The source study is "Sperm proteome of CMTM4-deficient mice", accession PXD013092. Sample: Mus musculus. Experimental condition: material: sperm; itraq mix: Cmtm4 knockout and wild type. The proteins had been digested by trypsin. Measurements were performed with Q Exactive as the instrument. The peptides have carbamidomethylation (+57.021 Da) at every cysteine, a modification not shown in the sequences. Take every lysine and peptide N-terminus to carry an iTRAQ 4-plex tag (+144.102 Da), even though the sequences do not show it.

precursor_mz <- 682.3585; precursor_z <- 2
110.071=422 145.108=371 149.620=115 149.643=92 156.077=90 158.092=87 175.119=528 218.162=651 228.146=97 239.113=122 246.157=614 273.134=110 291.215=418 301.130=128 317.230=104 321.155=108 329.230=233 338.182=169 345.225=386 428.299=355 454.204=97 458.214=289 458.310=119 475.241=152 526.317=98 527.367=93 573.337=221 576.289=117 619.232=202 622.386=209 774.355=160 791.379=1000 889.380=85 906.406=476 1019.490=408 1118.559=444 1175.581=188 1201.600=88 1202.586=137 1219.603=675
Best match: TVIDSQTHYR - 99%
Chemical formula: C56[13C]3H94N17[15N]O19; Theoretical neutral mass: 1362.7014 Da; Precursor mass error: +0.8 ppm; Precursor neutral mass: 1362.702 Da; Order not shown by the fragments: S5-Q6
Peak labels:
ion	m/z
y6	791.379
a1	218.162
b1	246.157
y1	175.119
y7	906.406
y9	1118.559
immonium H	110.071
y8	1019.490
b2	345.225
intact tag	145.108
y3-NH3	458.214
b4	573.337
y2	338.182
y6-NH3	774.355
y3	475.241
internal HY	301.130
internal TH	239.113
b3	458.310
y4	576.289
internal HY-CO	273.134
y2-NH3	321.155
a2	317.230
internal SQTH	454.204
y1-NH3	158.092
y7-NH3	889.380